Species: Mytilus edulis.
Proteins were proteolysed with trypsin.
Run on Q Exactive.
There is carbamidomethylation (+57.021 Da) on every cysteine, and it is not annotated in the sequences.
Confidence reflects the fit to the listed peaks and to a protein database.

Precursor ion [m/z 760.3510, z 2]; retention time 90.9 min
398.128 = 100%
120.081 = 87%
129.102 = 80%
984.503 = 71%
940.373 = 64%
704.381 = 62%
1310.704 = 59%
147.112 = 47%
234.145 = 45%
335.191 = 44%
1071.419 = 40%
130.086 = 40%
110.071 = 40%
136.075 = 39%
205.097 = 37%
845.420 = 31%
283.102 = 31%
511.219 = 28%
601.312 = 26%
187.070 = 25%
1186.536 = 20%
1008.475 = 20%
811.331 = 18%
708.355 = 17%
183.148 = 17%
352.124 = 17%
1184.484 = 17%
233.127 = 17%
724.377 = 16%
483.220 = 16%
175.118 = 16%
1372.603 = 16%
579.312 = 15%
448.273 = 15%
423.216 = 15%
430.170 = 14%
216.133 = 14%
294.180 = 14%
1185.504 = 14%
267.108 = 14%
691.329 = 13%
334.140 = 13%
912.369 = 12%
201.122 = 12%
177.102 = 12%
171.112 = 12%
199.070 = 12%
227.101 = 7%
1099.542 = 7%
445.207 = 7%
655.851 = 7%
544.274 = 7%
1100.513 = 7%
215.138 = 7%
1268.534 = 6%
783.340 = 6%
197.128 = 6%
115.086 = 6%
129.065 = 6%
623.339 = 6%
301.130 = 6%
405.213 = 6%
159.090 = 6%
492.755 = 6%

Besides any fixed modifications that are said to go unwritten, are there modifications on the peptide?
None to report.

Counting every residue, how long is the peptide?
13 residues.

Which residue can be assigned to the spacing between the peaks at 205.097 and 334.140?
It works out to 129.043, which fits glutamate (E) (residue mass 129.043).

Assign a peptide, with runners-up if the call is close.
FGESDPYTTVEFK
P(correct): 99%

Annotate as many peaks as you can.
ion	m/z
immonium F	120.081
y1-H2O	129.102
y1-NH3	130.086
immonium Y	136.075
y1	147.112
a2	177.102
b2	205.097
y2	294.180
b3	334.140
y3-H2O	405.213
y3	423.216
y8 2+	492.755
y5	623.339
internal-PYTTVE	691.329
y6	724.377
y8	984.503
y9	1099.542
y12	1372.603

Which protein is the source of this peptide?
MYOF (MEDL_10205, A0A8S3QE80), residues 20 to 32; it is shared, with other genes numbering 1.

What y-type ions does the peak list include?
y1, y2, y3, y5, y6, y8, y9 and y12.